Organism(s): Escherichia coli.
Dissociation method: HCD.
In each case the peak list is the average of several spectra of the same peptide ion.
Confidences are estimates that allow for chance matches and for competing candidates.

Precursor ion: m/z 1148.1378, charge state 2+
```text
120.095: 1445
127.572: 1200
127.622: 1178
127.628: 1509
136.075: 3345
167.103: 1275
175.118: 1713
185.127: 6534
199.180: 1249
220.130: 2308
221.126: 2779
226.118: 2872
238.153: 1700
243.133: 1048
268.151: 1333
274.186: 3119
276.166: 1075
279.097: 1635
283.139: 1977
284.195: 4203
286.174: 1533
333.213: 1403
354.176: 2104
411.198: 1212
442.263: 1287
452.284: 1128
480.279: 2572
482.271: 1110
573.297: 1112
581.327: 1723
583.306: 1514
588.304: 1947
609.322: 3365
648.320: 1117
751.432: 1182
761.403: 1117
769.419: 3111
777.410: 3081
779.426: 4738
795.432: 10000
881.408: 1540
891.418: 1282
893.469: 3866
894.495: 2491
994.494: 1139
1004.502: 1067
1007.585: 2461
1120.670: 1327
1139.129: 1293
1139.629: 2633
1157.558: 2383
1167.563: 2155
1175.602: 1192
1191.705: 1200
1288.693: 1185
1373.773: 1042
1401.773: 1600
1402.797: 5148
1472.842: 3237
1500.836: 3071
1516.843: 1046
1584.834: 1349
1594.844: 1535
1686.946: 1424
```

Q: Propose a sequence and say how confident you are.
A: AR[+10.0083]LEEGLNPNAILVPQQGVTR[+10.0083] - high, 99%

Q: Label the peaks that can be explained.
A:
185.127: y1 +R[+10.0083]
286.174: y2 +T
442.263: y4 +GV
795.432: y7 +PQQ
894.495: y8 +V
1007.585: y9 +L
1120.670: y10 +I
1191.705: y11 +A
1402.797: y13 +PN
1516.843: y14 +N
1686.946: y16 +GL
238.153: b2 +AR[+10.0083]
480.279: b4 +LE
609.322: b5 +E
779.426: b7 +GL
893.469: b8 +N
1175.602: b11 +PNA
588.304: b11^2
1288.693: b12 +I
1401.773: b13 +L
1500.836: b14 +V
221.126: b2-NH3
452.284: a4
581.327: a5
751.432: a7
1373.773: a13
1472.842: a14
1139.129: precursor-H2O^2
1139.629: precursor-NH3^2
226.118: int(PQ)
243.133: int(LE)
283.139: int(PNA)
354.176: int(PQQ)
411.198: int(PQQG)

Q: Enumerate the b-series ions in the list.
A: b2, b4, b5, b7, b8, b11, b12, b13 and b14.

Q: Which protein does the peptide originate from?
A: Multidrug efflux pump subunit AcrA (acrA, P0AE06), residues 295 to 315.

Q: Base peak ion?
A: That's y7 at m/z 795.432, in other words the last 7 residues (PQQGVTR), charge 1+.

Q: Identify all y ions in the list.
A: y1, y2, y4, y7, y8, y9, y10, y11, y13, y14 and y16.